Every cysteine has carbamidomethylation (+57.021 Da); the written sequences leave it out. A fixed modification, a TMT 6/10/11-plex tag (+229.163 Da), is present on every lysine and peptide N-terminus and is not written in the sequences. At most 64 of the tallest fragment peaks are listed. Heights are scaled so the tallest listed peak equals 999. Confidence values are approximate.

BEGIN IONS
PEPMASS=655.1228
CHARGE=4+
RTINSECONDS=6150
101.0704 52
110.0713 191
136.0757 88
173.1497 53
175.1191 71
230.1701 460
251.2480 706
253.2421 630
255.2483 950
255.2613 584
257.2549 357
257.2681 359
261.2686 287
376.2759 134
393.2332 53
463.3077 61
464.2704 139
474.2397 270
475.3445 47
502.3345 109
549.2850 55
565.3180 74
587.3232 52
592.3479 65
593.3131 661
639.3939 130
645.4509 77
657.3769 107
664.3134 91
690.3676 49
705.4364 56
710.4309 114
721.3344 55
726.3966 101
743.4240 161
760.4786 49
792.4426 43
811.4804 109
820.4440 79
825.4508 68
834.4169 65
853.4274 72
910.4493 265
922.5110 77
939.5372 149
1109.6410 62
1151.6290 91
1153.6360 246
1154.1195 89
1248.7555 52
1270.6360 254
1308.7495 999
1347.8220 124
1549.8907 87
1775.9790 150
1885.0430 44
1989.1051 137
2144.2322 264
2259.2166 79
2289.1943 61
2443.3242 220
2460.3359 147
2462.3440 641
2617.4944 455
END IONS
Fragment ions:
* 230.1701 = whole tag
* 376.2759 = y1
* 463.3077 = y2
* 474.2397 = b2
* 587.3232 = b3
* 592.3479 = y3
* 705.4364 = y4
* 726.3966 = b4-NH3
* 743.4240 = b4
* 922.5110 = b6-NH3
* 939.5372 = b6
* 1248.7555 = y7
* 1270.6360 = b9
* 1347.8220 = y8
* 1549.8907 = y10
* 1775.9790 = y12
* 2144.2322 = y15
Proposed peptides:
1. EDLRVPESDVGKEIESK | 99%
Bond coverage: 12 of 16
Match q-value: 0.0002
From protein: Eukaryotic translation initiation factor 5A (A0A3Q2D3X4)
Protein positions: 111-127
Protein's organism: Cyprinodon variegatus
Likely also present: YAEPYGIQTAHTLIR [z=3] - y1 175.1191, b2 464.2704, y4 502.3345, b3 593.3131, y5 639.3939, b4 690.3676, y6 710.4309, y7 811.4804, b5 853.4274, b6 910.4493, y10 1109.6410

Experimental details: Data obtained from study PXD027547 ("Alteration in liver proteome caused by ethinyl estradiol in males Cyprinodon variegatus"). Sample: Cyprinodon variegatus. Experimental condition: run type: fraction series; material: liver; sex: male; TMT mix: 5 ethinyl estradiol 100 ng/L pools and 5 solvent control (DMSO) pools; time: 7 days exposure. The digestion used trypsin. MS instrument: LTQ Orbitrap Elite.